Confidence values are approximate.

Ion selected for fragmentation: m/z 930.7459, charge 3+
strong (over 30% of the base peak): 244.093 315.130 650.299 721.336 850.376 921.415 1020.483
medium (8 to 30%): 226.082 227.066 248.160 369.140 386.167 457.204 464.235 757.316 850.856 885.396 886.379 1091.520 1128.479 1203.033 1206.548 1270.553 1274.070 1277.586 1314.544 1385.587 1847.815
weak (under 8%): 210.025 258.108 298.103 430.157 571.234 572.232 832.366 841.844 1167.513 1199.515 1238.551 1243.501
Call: DQAAADENKPTENEADAVAEAGESETK
Confidence: 99%
PTMs: none
Elemental formula: C111H176N32O52
Share of listed intensity explained: 90%
Backbone bonds with an ion: 17 of 26
Taxon: Porites lobata
Precursor neutral mass: 2789.216 Da
Fragment annotation: b2-H2O at 226.082; b2-NH3 at 227.066; b2 at 244.093; y2 at 248.160; internal AAD at 258.108; b3-NH3 at 298.103; b3 at 315.130; b4-NH3 at 369.140; b4 at 386.167; internal ADEN at 430.157; b5 at 457.204; y4 at 464.235; internal PTENE at 571.234; b6 at 572.232; y6 at 650.299; y7 at 721.336; b14 2+ at 757.316; y8-H2O at 832.366; b16-NH3 2+ at 841.844; y8 at 850.376; y9 at 921.415; y10 at 1020.483; y11 at 1091.520; y22 2+ at 1167.513; y23 2+ at 1203.033; y12 at 1206.548; y24 2+ at 1238.551; b12 at 1270.553; y25 2+ at 1274.070; y13 at 1277.586; y18 at 1847.815

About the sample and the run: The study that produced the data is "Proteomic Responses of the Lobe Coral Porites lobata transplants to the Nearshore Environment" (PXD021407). The material is from Porites lobata. Coral host S9 fraction in 6 M urea, centrifuged to remove zooxanthellae; reduced, alkylated, trypsin-digested; nanoLC C18 (5-35% acetonitrile, 90 min) on Q Exactive, top-20 DDA, triplicate injections, QC every 5th injection. Sample conditions: material: coral fragment; extract: host S9 post-mitochondrial protein fraction, tryptic digest. Digestion protease: trypsin. Instrument: Q Exactive; fragmentation: HCD.